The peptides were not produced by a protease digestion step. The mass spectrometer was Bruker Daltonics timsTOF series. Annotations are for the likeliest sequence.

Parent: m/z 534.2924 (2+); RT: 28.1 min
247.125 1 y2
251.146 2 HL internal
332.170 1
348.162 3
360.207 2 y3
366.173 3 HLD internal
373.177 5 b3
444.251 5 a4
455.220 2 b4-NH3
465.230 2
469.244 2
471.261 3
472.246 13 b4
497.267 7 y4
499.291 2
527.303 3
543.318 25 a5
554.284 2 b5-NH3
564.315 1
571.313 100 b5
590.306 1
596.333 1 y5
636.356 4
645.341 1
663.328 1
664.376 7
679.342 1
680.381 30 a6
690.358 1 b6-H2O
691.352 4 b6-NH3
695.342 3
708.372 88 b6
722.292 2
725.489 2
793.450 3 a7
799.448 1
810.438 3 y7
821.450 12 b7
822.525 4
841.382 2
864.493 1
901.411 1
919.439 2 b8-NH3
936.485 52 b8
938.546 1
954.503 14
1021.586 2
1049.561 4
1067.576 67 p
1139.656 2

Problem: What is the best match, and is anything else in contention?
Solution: TRDVVHLDL - 0.99

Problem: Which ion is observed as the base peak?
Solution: The identity of the m/z 571.313 peak is b5: the first 5 residues (TRDVV), charge 1+.

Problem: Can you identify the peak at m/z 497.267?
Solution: The ion y4 accounts for m/z 497.267: the last 4 residues (HLDL), charge 1+.

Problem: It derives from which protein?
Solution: Serine/threonine-protein kinase 17A (STK17A, Q9UEE5), residues 179 to 187.

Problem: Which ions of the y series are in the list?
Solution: y2, y3, y4, y5 and y7.